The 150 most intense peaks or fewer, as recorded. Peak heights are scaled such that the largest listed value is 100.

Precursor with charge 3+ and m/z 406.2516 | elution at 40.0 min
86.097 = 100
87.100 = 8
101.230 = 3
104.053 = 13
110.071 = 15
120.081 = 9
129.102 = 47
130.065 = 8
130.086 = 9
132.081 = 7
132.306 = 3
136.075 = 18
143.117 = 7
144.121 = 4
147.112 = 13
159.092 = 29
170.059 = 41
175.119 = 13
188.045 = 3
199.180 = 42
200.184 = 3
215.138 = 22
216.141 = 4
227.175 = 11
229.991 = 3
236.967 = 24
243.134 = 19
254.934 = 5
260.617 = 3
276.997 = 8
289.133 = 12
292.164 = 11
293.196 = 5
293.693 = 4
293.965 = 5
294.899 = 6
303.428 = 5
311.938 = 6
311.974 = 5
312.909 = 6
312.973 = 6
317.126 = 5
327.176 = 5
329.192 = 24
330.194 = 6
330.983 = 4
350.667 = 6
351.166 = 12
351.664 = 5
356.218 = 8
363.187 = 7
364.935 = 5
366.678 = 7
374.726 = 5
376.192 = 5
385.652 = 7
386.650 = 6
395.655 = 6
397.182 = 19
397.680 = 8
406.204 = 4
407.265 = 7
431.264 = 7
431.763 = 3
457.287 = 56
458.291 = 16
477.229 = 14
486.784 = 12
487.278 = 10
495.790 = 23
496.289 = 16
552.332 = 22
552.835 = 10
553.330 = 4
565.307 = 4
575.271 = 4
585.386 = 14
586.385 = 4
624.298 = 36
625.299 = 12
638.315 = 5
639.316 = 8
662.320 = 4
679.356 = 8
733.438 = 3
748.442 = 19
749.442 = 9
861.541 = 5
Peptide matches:
  LLEIYKPGRK	near certain, 99%
PTMs: none | Formula: C57H97N15O14 | Theoretical neutral mass: 1215.7339 Da | Matched intensity: 52% | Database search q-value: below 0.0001 | Protein's organism: Bacillus atrophaeus | Precursor neutral mass: 1215.733 Da
Marked peaks: 86.097 (imm(L/I)), 457.287 (y4), 129.102 (y1-18), 199.180 (a2), 495.790 (y8(2+)), 215.138 (int LE-28), 552.332 (y9(2+)), 748.442 (y6), 243.134 (int LE), 136.075 (imm(Y)), 458.291 (y4 isotope), 496.289 (y8(2+) isotope), 585.386 (y5), 147.112 (y1), 486.784 (y8-18(2+)), 227.175 (b2), 292.164 (int YK), 487.278 (y8-17(2+)), 552.835 (y9(2+) isotope), 749.442 (y6 isotope), 130.086 (y1-17), 356.218 (b3), 87.100 (imm(L/I) isotope), 431.264 (y7(2+)), 374.726 (y6(2+)), 293.196 (y5(2+)), 586.385 (y5 isotope), 216.141 (int LE-28 isotope), 431.763 (y7(2+) isotope), 200.184 (a2 isotope)

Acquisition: Source organism: Bacillus atrophaeus ATCC 9372. The digestion used trypsin. MS/MS acquired on Q Exactive HF.